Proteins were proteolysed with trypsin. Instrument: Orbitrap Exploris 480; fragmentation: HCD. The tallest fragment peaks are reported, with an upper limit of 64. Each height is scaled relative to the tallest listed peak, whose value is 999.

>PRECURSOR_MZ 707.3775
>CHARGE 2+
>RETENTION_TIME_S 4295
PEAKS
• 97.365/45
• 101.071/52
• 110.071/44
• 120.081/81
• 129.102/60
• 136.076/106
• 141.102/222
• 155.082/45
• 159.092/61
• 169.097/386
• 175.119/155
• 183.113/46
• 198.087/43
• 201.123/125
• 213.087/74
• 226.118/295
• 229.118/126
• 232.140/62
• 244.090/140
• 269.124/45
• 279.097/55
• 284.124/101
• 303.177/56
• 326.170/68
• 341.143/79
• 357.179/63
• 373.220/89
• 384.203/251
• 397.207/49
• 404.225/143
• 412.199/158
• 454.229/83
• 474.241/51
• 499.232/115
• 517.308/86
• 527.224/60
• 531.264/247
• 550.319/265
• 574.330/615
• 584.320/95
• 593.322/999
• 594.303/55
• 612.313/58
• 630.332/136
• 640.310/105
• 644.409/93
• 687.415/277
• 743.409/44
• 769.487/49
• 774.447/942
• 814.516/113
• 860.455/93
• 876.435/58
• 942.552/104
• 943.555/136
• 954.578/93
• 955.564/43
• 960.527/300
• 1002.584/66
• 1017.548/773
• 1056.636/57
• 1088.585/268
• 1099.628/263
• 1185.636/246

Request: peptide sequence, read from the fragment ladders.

The precursor's neutral mass is 1412.740 Da, given m/z 707.3775 and charge 2+.

The y ions, taken from the C-terminus, build up from water plus a proton (19.018):
y1 175.119: +156.101 = R
y2 232.140: +57.021 = G
y3 303.177: +71.037 = A
y4 404.225: +101.048 = T
y5 517.308: +113.083 = L/I
y6 574.330: +57.022 = G
y7 687.415: +113.085 = L/I
y8 774.447: +87.032 = S
y9 960.527: +186.080 = W
y10 1017.548: +57.021 = G
y11 1088.585: +71.037 = A
y12 1185.636: +97.051 = P
Last y ion to MH+: 228.11 = a gap that could be D + L/I, or E + V, or M + P

Starting from a proton (1.007), the b series reads from the N-terminus:
b2 229.118: +228.111 = a gap that could be D + L/I, or E + V, or M + P
b3 326.170: +97.052 = P
b4 397.207: +71.037 = A
b5 454.229: +57.022 = G
b6 640.310: +186.081 = W

Reading, N- to C-terminus: [gap 228.111]PAGWSLGLTAGR (unresolved stretches are given as masses). Read L as L or I.

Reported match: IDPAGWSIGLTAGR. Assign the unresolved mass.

228.111 = ID (calculated 228.111)
Whole peptide: calculated 1412.741 Da, measured 1412.740.

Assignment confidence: 99%
Identified fragments: {"141.102": "internal PA-28", "159.092": "imm. W", "169.097": "internal PA", "175.119": "y1", "201.123": "a2", "213.087": "internal DP", "226.118": "internal PAG", "229.118": "b2", "232.140": "y2", "284.124": "internal DPA", "303.177": "y3", "326.170": "b3", "341.143": "internal DPAG", "397.207": "b4", "404.225": "y4", "412.199": "internal PAGW", "454.229": "b5", "499.232": "internal PAGWS", "517.308": "y5", "574.330": "y6", "584.320": "y12-18^2", "593.322": "y12^2", "612.313": "a6", "640.310": "b6", "687.415": "y7", "774.447": "y8", "960.527": "y9", "1017.548": "y10", "1088.585": "y11", "1185.636": "y12"}